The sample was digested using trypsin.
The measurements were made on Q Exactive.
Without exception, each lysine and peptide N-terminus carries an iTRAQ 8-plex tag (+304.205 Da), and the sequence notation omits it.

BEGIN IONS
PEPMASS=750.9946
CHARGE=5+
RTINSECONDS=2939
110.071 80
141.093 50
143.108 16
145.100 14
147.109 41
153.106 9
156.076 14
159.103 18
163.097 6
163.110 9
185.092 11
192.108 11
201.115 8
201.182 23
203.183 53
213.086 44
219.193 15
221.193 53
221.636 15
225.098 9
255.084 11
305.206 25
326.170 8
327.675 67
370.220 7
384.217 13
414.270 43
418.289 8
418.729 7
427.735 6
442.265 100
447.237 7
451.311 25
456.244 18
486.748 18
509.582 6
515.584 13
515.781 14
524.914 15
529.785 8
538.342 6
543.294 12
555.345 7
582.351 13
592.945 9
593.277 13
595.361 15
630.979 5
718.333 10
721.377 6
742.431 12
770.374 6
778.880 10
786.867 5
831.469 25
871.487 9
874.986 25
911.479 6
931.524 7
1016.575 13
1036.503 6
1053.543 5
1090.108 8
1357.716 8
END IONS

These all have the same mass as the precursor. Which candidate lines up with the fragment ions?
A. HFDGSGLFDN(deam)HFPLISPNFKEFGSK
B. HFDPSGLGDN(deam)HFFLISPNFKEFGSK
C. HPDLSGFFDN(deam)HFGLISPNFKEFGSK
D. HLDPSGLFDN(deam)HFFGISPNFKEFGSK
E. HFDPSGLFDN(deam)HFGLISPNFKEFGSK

It's C: HPDLSGFFDN(deam)HFGLISPNFKEFGSK.

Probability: 95%
Peaks accounted for:
- immonium H, 110.071
- SP internal, 185.092
- PD internal, 213.086
- b1++, 221.636
- b3++, 327.675
- b4++, 384.217
- a1, 414.270
- b5-H2O++, 418.729
- b5++, 427.735
- b1, 442.265
- b6-H2O++, 447.237
- y1, 451.311
- b6++, 456.244
- b11+++, 524.914
- b7++, 529.785
- y2, 538.342
- b13+++, 592.945
- b13+++ isotope, 593.277
- y3, 595.361
- b10++, 718.333
- y4, 742.431
- b11++, 786.867
- y9++, 831.469
- y5, 871.487
- y10++, 874.986
- b6, 911.479
- y11++, 931.524
- y13++, 1016.575
- b16-H2O++, 1036.503
- y14++, 1090.108